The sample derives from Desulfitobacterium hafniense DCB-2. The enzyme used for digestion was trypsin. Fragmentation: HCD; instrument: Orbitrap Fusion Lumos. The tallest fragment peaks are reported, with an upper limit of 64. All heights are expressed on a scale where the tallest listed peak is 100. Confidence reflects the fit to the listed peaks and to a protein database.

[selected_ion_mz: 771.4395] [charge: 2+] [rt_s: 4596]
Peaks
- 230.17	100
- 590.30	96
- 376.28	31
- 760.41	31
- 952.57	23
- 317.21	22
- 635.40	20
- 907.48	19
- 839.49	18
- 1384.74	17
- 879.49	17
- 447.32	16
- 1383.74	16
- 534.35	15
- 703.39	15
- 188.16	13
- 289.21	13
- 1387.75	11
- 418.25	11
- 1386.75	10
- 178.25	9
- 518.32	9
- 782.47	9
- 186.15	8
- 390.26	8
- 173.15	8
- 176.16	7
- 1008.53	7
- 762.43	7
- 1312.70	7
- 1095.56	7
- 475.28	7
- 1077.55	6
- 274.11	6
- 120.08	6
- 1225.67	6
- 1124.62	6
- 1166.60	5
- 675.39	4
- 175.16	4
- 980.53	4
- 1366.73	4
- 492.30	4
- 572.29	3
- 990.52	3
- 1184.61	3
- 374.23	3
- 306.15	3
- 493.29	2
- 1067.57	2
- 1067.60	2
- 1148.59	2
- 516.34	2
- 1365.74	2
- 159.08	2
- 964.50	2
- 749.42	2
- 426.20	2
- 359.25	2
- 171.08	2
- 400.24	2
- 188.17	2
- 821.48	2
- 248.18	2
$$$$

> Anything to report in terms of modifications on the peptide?
Yes. Modification entry: a TMT 6/10/11-plex tag on the N-terminus and a TMT 6/10/11-plex tag on K11.

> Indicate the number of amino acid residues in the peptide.
Peptide length = 11 residues.

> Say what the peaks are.
376.28: y1 +K(+229.16); 447.32: y2 +A; 534.35: y3 +S; 635.40: y4 +T; 782.47: y5 +F; 839.49: y6 +G; 952.57: y7 +L; 1067.60: y8 +D; 1124.62: y9 +G; 1225.67: y10 +T; 317.21: b1 +(+229.16)-S; 418.25: b2 +T; 475.28: b3 +G; 590.30: b4 +D; 703.39: b5 +L; 760.41: b6 +G; 907.48: b7 +F; 1008.53: b8 +T; 1095.56: b9 +S; 1166.60: b10 +A; 359.25: y1-NH3; 516.34: y3-H2O; 821.48: y6-H2O; 400.24: b2-H2O; 572.29: b4-H2O; 990.52: b8-H2O; 1077.55: b9-H2O; 1148.59: b10-H2O; 289.21: a1; 390.26: a2; 675.39: a5; 879.49: a7; 980.53: a8; 1067.57: a9; 762.43: prec-H2O++; 159.08: int(TG); 274.11: int(TGD); 306.15: int(GFT); 120.08: imm F; 230.17: whole tag

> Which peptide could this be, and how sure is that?
(+229.16)-STGDLGFTSAK(+229.16) (almost certain)

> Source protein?
Serine--tRNA ligase (serS, B8FXX3), residues 321 to 331.

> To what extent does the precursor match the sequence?
The theoretical m/z is 771.4324, which gives an error of +9.2 ppm.

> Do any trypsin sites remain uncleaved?
Missed sites: 0.

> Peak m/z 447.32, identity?
Peak at m/z 447.32, assigned y2: the last 2 residues (AK), charge 1+.